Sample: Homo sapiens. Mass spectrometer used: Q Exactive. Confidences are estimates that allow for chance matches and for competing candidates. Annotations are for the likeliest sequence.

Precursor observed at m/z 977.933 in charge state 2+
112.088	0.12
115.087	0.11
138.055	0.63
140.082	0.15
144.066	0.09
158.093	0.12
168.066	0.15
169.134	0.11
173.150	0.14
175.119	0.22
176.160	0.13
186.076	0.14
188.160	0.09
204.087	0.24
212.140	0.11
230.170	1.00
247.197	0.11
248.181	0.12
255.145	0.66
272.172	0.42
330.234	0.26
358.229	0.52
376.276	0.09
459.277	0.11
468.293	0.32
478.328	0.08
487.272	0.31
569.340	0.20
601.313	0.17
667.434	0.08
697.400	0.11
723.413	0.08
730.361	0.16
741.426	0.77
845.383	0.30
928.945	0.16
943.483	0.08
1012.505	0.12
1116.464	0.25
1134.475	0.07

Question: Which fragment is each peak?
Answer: {"175.119": "y1 +R", "272.172": "y2 +P", "468.293": "y4 +PV", "569.340": "y5 +T", "741.426": "y7 +AT", "943.483": "y9 +SD", "358.229": "b1 +(+229.16)-Q", "487.272": "b2 +E", "601.313": "b3 +N", "730.361": "b4 +E", "845.383": "b5 +D", "158.093": "y1-NH3", "255.145": "y2-NH3", "723.413": "y7-H2O", "1012.505": "y10-H3PO4", "1116.464": "b8-H3PO4", "330.234": "a1", "459.277": "a2", "928.945": "parent-H3PO4++", "112.088": "R-NH3 immonium", "230.170": "tag ion"}

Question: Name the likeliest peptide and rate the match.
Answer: (+229.16)-QENEDS(+79.97)SDATTPVPR
Probability: 90%
Competing matches: (+229.16)-QENEDSS(+79.97)DATTPVPR - 5%
Same sequence; the site is what is uncertain.

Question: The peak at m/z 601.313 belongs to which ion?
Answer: The peak at m/z 601.313 belongs to b3, i.e. the first 3 residues (QEN), charge 1+.

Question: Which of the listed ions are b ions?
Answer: b1, b2, b3, b4 and b5.

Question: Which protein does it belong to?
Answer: Nuclear factor related to kappa-B-binding protein (NFRKB, Q6P4R8), residues 489 to 503.

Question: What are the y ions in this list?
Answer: y1, y2, y4, y5, y7 and y9.